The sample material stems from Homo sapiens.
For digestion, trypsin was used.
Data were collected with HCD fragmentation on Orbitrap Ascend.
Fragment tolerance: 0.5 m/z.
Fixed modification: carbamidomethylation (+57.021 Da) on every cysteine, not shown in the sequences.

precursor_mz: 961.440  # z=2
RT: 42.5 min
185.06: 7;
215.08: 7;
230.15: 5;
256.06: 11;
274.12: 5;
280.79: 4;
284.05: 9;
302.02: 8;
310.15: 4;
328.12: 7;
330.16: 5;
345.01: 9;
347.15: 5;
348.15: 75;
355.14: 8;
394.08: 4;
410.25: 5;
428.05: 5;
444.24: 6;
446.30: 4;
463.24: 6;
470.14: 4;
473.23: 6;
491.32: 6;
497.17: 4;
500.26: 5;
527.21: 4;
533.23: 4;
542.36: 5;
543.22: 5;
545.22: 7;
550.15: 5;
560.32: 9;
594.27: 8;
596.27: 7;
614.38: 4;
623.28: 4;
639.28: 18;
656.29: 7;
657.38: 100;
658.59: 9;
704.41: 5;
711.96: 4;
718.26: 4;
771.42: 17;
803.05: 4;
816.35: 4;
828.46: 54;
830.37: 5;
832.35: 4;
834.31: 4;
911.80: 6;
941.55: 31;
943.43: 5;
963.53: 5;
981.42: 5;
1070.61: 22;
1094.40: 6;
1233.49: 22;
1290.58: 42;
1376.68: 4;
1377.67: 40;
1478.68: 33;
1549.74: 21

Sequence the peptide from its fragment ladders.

The precursor is at m/z 961.440, its charge is 2+, and its neutral mass is 1920.865 Da.

y series, reading in from the C-terminus, initial value water plus a proton (19.018):
y 185.06: +166.04 = unidentified residues
y 348.15: +163.09 = Y
y 463.24: +115.09 = D
y 560.32: +97.08 = P
y 657.38: +97.06 = P
y 771.42: +114.04 = N
y 828.46: +57.04 = G
y 941.55: +113.09 = L/I
y 1070.61: +129.06 = E
y 1233.49: +162.88 = Y
y 1290.58: +57.09 = G
y 1377.67: +87.09 = S
y 1478.68: +101.01 = T
y 1549.74: +71.06 = A
Between the last y ion and the whole peptide (MH+): 372.13 = tentatively W + W

From a start of one proton (1.007), the b ions read from the N-terminal end:
b2 215.08: +214.07 = a gap, perhaps D + V, or L/I + T
b3 302.02: +86.94 = S
b5 444.24: +142.22 = tentatively A + A
b6 545.22: +100.98 = T
b 981.42: +436.20 = unidentified residues
b 1094.40: +112.98 = L/I

Across the two ladders, b 302.02 to the complement of y 1549.74: 71.12 = A

So far the sequence reads <214.07>SAATSGYELGNPPDY<166.04>, with masses in place of the unread parts. Read L as L or I.

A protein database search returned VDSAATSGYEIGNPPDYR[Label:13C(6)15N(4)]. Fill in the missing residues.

214.07 Da is VD, whose residues add up to 214.095.
166.04 Da is R[Label:13C(6)15N(4)], whose residues add up to 166.109.
Peptide mass: 1920.873 Da (calculated).

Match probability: 99%
Ions assigned:
185.06	y1
348.15	y2
463.24	y3
560.32	y4
657.38	y5
771.42	y6
828.46	y7
941.55	y8
1070.61	y9
1233.49	y10
1290.58	y11
1377.67	y12
1478.68	y13
1549.74	y14
215.08	b2
302.02	b3
444.24	b5
545.22	b6
981.42	b10
1094.40	b11
330.16	y2-H2O
446.30	y3-NH3
542.36	y4-H2O
543.22	y4-NH3
639.28	y5-H2O
284.05	b3-H2O
355.14	b4-H2O
527.21	b6-H2O
614.38	b7-H2O
834.31	b9-H2O
963.53	b10-H2O
274.12	a3